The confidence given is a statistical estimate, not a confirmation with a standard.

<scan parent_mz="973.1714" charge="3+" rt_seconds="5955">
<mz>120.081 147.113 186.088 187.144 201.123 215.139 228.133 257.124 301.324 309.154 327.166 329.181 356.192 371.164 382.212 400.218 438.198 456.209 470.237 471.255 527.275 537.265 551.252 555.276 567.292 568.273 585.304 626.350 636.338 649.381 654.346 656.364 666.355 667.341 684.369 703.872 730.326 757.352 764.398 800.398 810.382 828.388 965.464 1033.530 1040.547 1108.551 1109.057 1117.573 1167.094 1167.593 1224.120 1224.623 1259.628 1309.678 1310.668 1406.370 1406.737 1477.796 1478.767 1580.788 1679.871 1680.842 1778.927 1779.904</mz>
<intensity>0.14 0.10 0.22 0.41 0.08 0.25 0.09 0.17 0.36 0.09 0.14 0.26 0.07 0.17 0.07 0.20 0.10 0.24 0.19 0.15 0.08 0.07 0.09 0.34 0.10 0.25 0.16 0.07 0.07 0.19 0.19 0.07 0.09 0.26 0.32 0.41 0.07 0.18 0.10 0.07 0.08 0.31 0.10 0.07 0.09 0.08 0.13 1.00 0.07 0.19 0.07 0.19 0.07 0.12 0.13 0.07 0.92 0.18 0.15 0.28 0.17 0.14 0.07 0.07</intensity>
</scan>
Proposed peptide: TLNAANVPAGTEVVCAPPTAYIDFARQK [0.99]
Elemental formula: C129H205N35O40S
Share of listed intensity explained: 75%
Bond coverage: 17 of 27
From protein: Triosephosphate isomerase (Tpi1, P17751)
Protein's organism: Mus musculus
Observed mass: 2916.492 Da
Order not shown by the fragments: T1-L2, P8-A9, G10-E12, P18-A20, Y21-I22, F24-Q27
Fragment annotation: 120.081 [F immonium]; 147.113 [y1]; 186.088 [internal-NA]; 187.144 [a2]; 215.139 [b2]; 228.133 [internal-LN]; 257.124 [internal-NAA]; 327.166 [internal-PAGT]; 329.181 [b3]; 356.192 [internal-AANV]; 371.164 [internal-NAAN]; 382.212 [b4-H2O]; 400.218 [b4]; 456.209 [internal-PAGTE]; 471.255 [b5]; 555.276 [internal-PAGTEV]; 567.292 [b6-H2O]; 568.273 [b6-NH3]; 585.304 [b6]; 649.381 [y5]; 666.355 [b7-H2O]; 667.341 [b7-NH3]; 684.369 [b7]; 703.872 [y12^2+]; 764.398 [y6]; 1033.530 [y19^2+]; 1040.547 [y8]; 1108.551 [y21-H2O^2+]; 1109.057 [y21-NH3^2+]; 1117.573 [y21^2+]; 1167.094 [y22^2+]; 1167.593 [y22^2+ isotope]; 1224.120 [y23^2+]; 1224.623 [y23^2+ isotope]; 1259.628 [y24^2+]; 1309.678 [y11]; 1406.737 [y12]; 1477.796 [y13]; 1580.788 [y14]; 1679.871 [y15]; 1778.927 [y16]

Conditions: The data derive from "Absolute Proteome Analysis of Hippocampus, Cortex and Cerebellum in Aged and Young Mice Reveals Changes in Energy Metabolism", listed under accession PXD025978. The sample was taken from Mus musculus. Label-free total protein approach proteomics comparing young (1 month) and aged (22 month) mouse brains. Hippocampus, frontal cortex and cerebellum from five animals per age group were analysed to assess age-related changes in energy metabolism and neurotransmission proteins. Recorded for this sample: strain: C57BL/10J; extract: SDS lysate, MED FASP LysC and trypsin digest. Digestion of the proteins employed trypsin. These are HCD spectra acquired on Q Exactive HF.